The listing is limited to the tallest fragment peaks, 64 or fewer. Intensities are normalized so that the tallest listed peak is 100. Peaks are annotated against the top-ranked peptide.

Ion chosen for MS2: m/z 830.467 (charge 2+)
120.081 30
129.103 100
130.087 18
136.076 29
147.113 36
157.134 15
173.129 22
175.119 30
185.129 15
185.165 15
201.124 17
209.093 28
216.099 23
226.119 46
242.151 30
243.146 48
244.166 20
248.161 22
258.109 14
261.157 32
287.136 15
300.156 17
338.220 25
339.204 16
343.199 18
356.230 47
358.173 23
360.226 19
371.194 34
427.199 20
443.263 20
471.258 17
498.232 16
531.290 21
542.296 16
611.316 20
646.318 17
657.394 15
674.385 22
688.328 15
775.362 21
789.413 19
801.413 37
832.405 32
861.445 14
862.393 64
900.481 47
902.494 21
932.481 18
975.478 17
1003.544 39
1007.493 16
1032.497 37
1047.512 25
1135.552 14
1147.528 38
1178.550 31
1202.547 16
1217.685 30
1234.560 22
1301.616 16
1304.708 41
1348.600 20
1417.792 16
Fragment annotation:
y1	147.11
y2	248.16
y7	674.39
y8	789.41
y9	902.49
y10	1003.54
y12	1217.69
y13	1304.71
y14	1417.79
b2	243.15
b3	356.23
b4	443.26
b6	657.39
y1-H2O	129.10
y1-NH3	130.09
b2-NH3	226.12
b3-H2O	338.22
b3-NH3	339.20
Sequences that fit:
- NKLSTLTLDGNAALTK, 99%
Chemical formula: C71H126N20O25
Explained intensity: 35%
Backbone bonds with an ion: 9 of 15
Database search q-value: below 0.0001
Observed mass: 1658.919 Da

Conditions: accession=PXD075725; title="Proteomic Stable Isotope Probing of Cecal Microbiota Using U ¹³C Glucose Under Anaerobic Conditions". Recorded for this sample: organism: mouse cecal microbiota; treatment: 100% U-13C glucose labelling; medium: deoxygenated M9 medium with 0.3 g/L sodium thioglycolate; setting: anaerobic incubation. Proteolysis was carried out with trypsin. Fragment spectra were generated by HCD and measured on Orbitrap Fusion Lumos.